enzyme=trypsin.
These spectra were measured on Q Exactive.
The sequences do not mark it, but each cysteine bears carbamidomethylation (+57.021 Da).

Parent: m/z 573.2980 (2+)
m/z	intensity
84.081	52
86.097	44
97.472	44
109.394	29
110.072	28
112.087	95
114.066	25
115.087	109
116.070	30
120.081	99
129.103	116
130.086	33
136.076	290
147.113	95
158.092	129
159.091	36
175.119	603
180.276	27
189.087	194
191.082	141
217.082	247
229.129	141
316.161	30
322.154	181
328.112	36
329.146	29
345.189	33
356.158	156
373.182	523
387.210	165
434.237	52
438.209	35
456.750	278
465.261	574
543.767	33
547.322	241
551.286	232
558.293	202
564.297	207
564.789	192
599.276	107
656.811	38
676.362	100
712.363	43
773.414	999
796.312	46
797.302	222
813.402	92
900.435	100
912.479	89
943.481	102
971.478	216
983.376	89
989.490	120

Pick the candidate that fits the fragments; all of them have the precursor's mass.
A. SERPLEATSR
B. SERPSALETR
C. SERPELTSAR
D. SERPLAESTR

SERPELTSAR, candidate C. Series b and y, matched ions: 10 for A, 8 for B, 14 for C and 8 for D.

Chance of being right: 0.99
Explained peaks:
imm. L/I	86.097
imm. R-NH3	112.087
y1-NH3	158.092
y1	175.119
a2	189.087
b2	217.082
y2-NH3	229.129
y3-NH3	316.161
a3	345.189
b3-NH3	356.158
b3	373.182
y7^2+	387.210
y4	434.237
y8-NH3^2+	456.750
y8^2+	465.261
y5	547.322
precursor-H2O^2+	564.297
precursor-NH3^2+	564.789
b5	599.276
y6	676.362
b6	712.363
y7	773.414
b7	813.402
b8	900.435
y8-NH3	912.479
a9	943.481
b9	971.478